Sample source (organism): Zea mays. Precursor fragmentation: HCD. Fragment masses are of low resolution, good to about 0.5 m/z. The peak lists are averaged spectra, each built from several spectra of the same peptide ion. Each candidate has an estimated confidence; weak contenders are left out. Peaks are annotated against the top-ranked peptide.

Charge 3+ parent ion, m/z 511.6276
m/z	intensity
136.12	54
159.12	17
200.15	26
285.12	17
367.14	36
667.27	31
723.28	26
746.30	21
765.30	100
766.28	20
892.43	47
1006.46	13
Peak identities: immonium Y at 136.12 | y9 at 892.43 | y3 at 367.14 | y7 at 667.27 | y8-H2O at 746.30
Proposed sequence: ILTSLIKPGGGEYGK
Match confidence: 60%